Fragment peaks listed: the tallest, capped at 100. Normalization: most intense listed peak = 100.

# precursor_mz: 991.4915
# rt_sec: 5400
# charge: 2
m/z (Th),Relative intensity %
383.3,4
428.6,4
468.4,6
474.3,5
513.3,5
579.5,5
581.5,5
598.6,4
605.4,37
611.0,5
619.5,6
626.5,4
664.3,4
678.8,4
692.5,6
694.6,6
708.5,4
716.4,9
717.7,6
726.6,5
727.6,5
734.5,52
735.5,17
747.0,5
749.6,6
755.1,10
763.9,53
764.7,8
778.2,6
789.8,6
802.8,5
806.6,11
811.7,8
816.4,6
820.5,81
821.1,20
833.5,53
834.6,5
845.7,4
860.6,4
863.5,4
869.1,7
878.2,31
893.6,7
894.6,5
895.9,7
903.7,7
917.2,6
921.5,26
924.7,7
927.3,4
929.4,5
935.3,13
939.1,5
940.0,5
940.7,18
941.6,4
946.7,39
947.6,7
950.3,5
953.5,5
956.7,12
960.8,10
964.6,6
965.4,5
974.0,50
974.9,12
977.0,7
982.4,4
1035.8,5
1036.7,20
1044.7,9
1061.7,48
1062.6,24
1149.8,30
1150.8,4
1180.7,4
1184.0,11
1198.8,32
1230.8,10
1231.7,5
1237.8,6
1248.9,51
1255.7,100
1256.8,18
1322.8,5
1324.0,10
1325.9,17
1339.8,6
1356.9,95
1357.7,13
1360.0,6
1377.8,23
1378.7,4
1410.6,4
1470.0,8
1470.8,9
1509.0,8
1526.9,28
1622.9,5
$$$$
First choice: LNDLGLTGHDIVEMNGQR (0.99)
Formula: C82H136N26O29S; Matched intensity: 68%; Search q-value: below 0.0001; Species: Staphylococcus aureus; Precursor neutral mass: 1980.968 Da; Order not fixed by the main ion series: N15-R18
Fragment ions: 474.3 -> y4; 513.3 -> b5; 598.6 -> a6; 605.4 -> y5; 626.5 -> b6; 716.4 -> y6-H2O; 727.6 -> b7; 734.5 -> y6; 735.5 -> y6 13C; 755.1 -> b14^2 or y14-H2O^2; 763.9 -> y14^2; 811.7 -> y15-H2O^2; 820.5 -> y15^2; 833.5 -> y7; 834.6 -> y7 13C; 878.2 -> y16^2; 893.6 -> a9; 903.7 -> b9-H2O; 935.3 -> y17^2; 946.7 -> y8; 947.6 -> y8 13C; 1036.7 -> b10; 1061.7 -> y9; 1062.6 -> y9 13C; 1149.8 -> b11; 1150.8 -> b11 13C; 1180.7 -> y10-H2O; 1198.8 -> y10; 1230.8 -> b12-H2O; 1237.8 -> y11-H2O; 1248.9 -> b12; 1255.7 -> y11; 1256.8 -> y11 13C; 1339.8 -> y12-NH3; 1356.9 -> y12; 1357.7 -> y12 13C; 1377.8 -> b13; 1378.7 -> b13 13C; 1470.0 -> y13; 1509.0 -> b14; 1526.9 -> y14

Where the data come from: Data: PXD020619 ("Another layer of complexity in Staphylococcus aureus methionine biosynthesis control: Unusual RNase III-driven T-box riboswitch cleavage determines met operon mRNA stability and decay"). Organism of origin: Staphylococcus aureus subsp. aureus str. Newman. Peptides were generated by digestion with trypsin. The technique used to fragment the peptides was CID. Expect fragment mass errors of up to 0.5 m/z.